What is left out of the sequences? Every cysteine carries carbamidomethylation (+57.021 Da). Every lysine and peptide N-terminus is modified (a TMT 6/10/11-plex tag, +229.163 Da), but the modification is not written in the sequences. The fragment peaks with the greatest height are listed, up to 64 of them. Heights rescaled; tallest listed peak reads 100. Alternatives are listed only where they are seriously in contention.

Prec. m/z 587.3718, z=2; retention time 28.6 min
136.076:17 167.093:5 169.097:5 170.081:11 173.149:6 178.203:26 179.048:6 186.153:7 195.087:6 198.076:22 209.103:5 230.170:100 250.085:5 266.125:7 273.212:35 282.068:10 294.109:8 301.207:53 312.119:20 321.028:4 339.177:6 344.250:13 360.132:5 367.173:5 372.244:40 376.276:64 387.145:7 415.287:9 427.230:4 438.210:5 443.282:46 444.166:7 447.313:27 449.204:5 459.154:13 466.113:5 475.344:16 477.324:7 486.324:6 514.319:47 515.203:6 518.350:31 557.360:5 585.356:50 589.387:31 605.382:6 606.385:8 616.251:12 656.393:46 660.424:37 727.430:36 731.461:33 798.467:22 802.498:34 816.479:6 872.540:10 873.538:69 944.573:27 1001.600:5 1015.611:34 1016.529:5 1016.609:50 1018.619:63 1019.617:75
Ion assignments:
ion	m/z
y1	376.28
y2	447.31
y3	518.35
y4	589.39
y5	660.42
y6	731.46
y7	802.50
y8	873.54
b1	301.21
b2	372.24
b3	443.28
b4	514.32
b5	585.36
b6	656.39
b7	727.43
b8	798.47
a1	273.21
a2	344.25
a3	415.29
a4	486.32
a5	557.36
cleaved tag	230.17
Candidate: AAAAAAAAK
How sure: 99%
Next best: -
Chemical formula: C46[13C]8H94N12[15N]2O14
Precursor mass error: +0.6 ppm
Matched intensity: 60%
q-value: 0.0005
Observed mass: 1172.729 Da
Termini: one end was not made by the enzyme
Order not fixed by the main ion series: none

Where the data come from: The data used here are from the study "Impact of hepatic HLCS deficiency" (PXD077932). The sample was obtained from Mus musculus. Sample details: run type: fraction series; material: liver; genotype: Hlcs floxed; time: 24 h fasted; tmt mix: eGFP-injected control and iCre-injected Hlcs liver knockout; fraction: 5. Digested with trypsin. Fragmentation by HCD; spectra measured on Orbitrap Fusion Lumos.